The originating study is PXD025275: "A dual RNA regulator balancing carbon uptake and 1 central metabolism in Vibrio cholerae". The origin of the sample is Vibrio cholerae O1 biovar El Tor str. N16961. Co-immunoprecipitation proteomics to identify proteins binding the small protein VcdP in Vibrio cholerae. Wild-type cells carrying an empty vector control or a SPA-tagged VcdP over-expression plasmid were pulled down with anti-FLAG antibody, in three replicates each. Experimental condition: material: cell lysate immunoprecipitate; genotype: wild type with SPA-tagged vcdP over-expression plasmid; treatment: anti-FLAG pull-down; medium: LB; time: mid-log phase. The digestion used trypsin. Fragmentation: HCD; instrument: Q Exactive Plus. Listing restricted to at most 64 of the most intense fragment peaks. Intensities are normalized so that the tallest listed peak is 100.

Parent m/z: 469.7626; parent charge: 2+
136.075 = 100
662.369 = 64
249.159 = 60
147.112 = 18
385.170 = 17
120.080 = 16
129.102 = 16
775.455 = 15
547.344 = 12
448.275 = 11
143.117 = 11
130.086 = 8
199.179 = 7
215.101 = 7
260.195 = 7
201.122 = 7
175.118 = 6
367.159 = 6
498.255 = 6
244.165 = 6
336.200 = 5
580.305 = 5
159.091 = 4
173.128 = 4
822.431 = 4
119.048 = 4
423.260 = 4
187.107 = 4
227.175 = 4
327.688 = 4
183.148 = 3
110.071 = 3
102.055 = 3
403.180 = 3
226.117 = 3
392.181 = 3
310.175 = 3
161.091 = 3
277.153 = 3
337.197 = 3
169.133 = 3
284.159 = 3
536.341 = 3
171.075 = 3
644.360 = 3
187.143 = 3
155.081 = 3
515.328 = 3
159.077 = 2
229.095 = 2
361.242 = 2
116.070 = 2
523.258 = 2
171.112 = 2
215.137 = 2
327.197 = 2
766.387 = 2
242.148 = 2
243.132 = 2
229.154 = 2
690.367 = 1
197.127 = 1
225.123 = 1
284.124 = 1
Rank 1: YIDVSTIK
Confidence: 99%
Modified residues: none
Molecular formula: C43H71N9O14
Organism: Vibrio cholerae
Peak assignments: 129.102 is y1-H2O, 130.086 is y1-NH3, 136.075 is imm. Y, 147.112 is y1, 187.107 is internal VS, 187.143 is internal TI-CO, 197.127 is internal TI-H2O, 215.101 is internal DV, 215.137 is internal TI, 249.159 is a2, 260.195 is y2, 277.153 is b2, 361.242 is y3, 392.181 is b3, 403.180 is internal DVST, 448.275 is y4, 547.344 is y5, 644.360 is y6-H2O, 662.369 is y6, 775.455 is y7